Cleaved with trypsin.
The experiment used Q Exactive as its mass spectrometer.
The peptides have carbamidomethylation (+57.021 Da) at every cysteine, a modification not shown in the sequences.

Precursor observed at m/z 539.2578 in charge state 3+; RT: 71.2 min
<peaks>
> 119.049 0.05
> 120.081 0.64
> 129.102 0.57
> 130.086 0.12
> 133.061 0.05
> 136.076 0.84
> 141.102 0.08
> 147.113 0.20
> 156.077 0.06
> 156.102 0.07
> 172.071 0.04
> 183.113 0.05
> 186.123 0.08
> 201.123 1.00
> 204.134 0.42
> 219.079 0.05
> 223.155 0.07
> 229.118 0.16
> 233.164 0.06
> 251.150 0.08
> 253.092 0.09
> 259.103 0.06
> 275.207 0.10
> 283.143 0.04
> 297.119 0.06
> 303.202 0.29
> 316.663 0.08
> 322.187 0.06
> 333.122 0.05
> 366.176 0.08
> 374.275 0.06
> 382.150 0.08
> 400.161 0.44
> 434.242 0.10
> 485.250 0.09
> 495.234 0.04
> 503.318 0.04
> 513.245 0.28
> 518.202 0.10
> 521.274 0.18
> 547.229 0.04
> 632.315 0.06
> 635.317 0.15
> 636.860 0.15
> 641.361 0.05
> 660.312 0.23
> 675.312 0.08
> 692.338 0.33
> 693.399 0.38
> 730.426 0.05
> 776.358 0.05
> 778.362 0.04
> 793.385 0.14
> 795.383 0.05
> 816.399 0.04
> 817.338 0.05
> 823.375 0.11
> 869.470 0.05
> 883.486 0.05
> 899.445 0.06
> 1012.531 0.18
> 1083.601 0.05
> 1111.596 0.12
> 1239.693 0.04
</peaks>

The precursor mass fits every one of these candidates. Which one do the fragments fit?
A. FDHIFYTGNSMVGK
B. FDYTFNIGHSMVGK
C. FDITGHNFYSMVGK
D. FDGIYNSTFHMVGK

Answer: A, FDHIFYTGNSMVGK.

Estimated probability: 99%
Peak assignments:
120.081 imm(F)
129.102 y1-H2O
130.086 y1-NH3
136.076 imm(Y)
147.113 y1
172.071 int. GN
186.123 y2-H2O
204.134 y2
219.079 int. SM
223.155 int. HI-CO
251.150 int. HI
253.092 int. DH
259.103 int. GNS
303.202 y3
333.122 int. NSM
366.176 int. DHI
382.150 b3-H2O
400.161 b3
434.242 y4
485.250 a4
495.234 b4-H2O
513.245 b4
521.274 y5
632.315 a5
635.317 y6
660.312 b5
675.312 y7-NH3
692.338 y7
776.358 y8-NH3
793.385 y8
795.383 a6
823.375 b6